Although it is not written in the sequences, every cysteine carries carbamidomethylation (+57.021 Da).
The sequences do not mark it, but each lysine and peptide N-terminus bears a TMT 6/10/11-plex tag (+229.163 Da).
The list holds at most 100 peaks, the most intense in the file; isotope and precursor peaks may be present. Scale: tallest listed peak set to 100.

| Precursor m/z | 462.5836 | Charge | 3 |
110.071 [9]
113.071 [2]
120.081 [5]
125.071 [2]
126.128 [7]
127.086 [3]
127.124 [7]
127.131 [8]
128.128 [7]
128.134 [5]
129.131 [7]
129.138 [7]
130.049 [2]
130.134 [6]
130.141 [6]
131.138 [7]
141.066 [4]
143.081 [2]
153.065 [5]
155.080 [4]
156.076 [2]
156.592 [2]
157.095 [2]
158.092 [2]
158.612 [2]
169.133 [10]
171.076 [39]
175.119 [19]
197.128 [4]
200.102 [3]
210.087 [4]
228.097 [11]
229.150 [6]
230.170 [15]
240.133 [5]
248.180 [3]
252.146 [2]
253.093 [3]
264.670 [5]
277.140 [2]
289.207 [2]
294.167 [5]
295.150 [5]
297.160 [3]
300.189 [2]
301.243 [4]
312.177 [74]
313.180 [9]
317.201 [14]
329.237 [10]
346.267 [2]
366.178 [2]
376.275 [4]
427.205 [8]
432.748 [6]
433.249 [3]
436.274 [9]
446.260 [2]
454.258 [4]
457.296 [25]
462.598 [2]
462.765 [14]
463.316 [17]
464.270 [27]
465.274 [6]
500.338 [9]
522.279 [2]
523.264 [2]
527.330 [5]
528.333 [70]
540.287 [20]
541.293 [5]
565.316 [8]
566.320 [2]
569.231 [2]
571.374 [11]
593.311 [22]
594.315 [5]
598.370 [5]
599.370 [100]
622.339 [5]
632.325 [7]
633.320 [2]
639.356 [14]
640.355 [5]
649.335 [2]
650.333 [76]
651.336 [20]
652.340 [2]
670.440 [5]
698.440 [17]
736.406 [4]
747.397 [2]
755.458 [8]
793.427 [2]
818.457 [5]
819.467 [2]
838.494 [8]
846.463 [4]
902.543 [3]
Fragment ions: 175.12: y1; 312.18: y2; 156.59: y2^2; 427.21: y3; 540.29: y4; 639.36: y5; 736.41: y6; 793.43: y7; 317.20: b1; 464.27: b2; 593.31: b3; 650.33: b4; 846.46: b6; 158.09: y1-NH3; 294.17: y2-H2O; 295.15: y2-NH3; 522.28: y4-H2O; 523.26: y4-NH3; 446.26: b2-H2O; 632.33: b4-H2O; 289.21: a1; 436.27: a2; 565.32: a3; 622.34: a4; 818.46: a6; 127.09: internal GP-CO; 155.08: internal GP; 169.13: internal PV-CO; 197.13: internal PV; 253.09: internal DH; 366.18: internal LDH; 110.07: immonium H; 120.08: immonium F; 230.17: whole tag; 126.13: reporter; 127.12: reporter; 127.13: reporter; 128.13: reporter; 128.13: reporter; 129.13: reporter; 129.14: reporter; 130.13: reporter; 130.14: reporter; 131.14: reporter; 313.18: y2 iso1; 465.27: b2 iso1; 541.29: y4 iso1; 566.32: a3 iso1; 594.32: b3 iso1; 640.36: y5 iso1; 651.34: b4 iso1; 652.34: b4 iso2; 819.47: a6 iso1
What it could be: {"SFEGPVLDHR": "99%"}
Mods: only the fixed ones
Precursor error: -0.9 ppm
Explained intensity: 54%
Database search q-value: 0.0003
Protein: Complement component C8 beta chain (C8B, P07358)
Protein's organism: Homo sapiens
Observed mass: 1384.729 Da

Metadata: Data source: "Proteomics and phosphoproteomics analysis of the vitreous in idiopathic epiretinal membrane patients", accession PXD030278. Biological source: Homo sapiens. Sample conditions: material: vitreous humor. The protein sample was treated with trypsin for digestion. Acquisition details: instrument Orbitrap Exploris 480, fragmentation HCD.